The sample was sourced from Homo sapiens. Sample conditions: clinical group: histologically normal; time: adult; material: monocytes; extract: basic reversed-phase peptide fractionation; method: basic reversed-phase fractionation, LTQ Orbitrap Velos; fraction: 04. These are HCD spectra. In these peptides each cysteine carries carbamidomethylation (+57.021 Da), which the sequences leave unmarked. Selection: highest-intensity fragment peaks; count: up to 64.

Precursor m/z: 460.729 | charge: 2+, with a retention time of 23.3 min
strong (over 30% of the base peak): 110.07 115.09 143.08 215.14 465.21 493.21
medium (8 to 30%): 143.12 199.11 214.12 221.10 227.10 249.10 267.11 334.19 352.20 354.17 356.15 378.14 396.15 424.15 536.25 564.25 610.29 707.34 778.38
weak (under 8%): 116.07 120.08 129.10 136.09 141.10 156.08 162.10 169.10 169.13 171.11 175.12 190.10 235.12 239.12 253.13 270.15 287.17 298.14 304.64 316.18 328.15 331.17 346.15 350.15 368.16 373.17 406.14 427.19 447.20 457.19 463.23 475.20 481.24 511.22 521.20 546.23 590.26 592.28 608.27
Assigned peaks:
imm(H): 110.07
a(1): 115.09
internal AP-CO: 141.10
b(1): 143.08
internal AP: 169.10
internal PE-CO: 199.11
b(2): 214.12
y(2): 215.14
internal PE: 227.10
internal HP: 235.12
internal EH-CO: 239.12
internal EH-H2O: 249.10
internal EH: 267.11
internal APE: 298.14
y(3)-H2O: 334.19
y(3): 352.20
y(6)++: 354.17
internal PEE: 356.15
internal EEH-H2O: 378.14
internal EEH: 396.15
internal APEE: 427.19
y(4)-H2O: 463.23
y(4): 481.24
internal PEEH: 493.21
internal PEEHP: 590.26
y(5)-H2O: 592.28
y(5): 610.29
y(6): 707.34
y(7): 778.38
Best match: [Carbamyl]-VAPEEHPV
ID confidence: very strong, 99%
Modified residues: carbamylation on the N-terminus | Elemental formula: C40H61N11O14 | Calculated mass: 919.4399 Da | Observed mass: 919.443 Da